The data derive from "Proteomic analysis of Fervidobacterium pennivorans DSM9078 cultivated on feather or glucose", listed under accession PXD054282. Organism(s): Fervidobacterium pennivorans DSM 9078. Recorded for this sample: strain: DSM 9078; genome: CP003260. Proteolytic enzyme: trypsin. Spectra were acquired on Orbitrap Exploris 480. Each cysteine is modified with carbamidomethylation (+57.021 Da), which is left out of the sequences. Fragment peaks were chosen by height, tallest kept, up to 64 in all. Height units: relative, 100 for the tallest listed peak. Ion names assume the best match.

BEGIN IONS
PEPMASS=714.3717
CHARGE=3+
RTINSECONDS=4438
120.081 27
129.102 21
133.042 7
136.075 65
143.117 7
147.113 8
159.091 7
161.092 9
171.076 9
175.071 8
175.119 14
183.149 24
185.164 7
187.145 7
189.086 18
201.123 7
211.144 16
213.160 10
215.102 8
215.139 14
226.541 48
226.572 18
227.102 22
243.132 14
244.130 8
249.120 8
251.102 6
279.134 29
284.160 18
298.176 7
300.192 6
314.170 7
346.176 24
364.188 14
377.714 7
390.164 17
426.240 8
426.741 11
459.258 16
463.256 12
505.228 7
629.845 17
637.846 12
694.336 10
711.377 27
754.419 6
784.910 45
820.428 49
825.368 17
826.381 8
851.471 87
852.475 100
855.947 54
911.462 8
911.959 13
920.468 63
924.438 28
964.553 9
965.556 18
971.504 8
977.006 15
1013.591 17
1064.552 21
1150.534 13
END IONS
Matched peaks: y1 = 175.12 | y11 2+ = 629.85 | y12 2+ = 711.38 | y13 2+ = 784.91 | y14 2+ = 820.43 | y15 2+ = 855.95 | y16 2+ = 920.47 | y17 2+ = 977.01 | b2 = 189.09 | y16-H2O 2+ = 911.46 | y16-NH3 2+ = 911.96 | b2-H2O = 171.08 | b3-H2O = 284.16 | a2 = 161.09 | IEA internal = 314.17 | Imm-F = 120.08 | Imm-Y = 136.08
Match: STIEAAFYGNNVELLTSRR - fairly high
Modifications: none; Molecular formula: C93H149N27O31; Monoisotopic mass: 2140.0913 Da; Precursor mass error: +0.9 ppm; Matched intensity: 37%; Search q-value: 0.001; Protein: phosphoenolpyruvate carboxykinase (ATP) (Ferpe_1804, H9UEB4); Position in protein: 22-40
Likely also present: YSIVIPPPNITGR, 2+, precursor 713.91. Ions: b2 = 251.10 | b3 = 364.19 | b4 = 463.26 | y7 = 754.42 | y8 = 851.47 | y9 = 964.55